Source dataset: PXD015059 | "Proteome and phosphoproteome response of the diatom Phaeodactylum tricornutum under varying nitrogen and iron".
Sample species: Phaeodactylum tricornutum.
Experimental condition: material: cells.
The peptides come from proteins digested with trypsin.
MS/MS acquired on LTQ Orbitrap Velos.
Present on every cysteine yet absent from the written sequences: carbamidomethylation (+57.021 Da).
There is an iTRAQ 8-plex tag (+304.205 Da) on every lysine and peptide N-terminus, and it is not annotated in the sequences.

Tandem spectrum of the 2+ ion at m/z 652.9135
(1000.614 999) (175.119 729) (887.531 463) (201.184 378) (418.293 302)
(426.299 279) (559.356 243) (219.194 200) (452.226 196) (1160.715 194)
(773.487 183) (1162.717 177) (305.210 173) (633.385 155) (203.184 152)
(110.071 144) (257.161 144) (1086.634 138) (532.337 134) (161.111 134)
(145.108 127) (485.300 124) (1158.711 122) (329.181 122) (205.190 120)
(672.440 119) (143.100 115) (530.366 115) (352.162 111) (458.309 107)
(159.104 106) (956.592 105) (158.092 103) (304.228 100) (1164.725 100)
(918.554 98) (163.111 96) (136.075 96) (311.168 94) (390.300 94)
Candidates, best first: {"LNTITALVR": 0.99}
Mods: only the fixed ones; Molecular formula: C51[13C]7H105N16[15N]O16; Precursor error: -0.5 ppm; Bond coverage: 7 of 8; Taxon: Phaeodactylum tricornutum; Precursor neutral mass: 1303.812 Da
Ions assigned:
175.119: y1 +R
458.309: y4 +ALV
559.356: y5 +T
672.440: y6 +I
773.487: y7 +T
887.531: y8 +N
418.293: b1 +L
532.337: b2 +N
633.385: b3 +T
918.554: b6 +ITA
158.092: y1-NH3
257.161: y2-NH3
390.300: a1
329.181: internal NTI
305.210: tag ion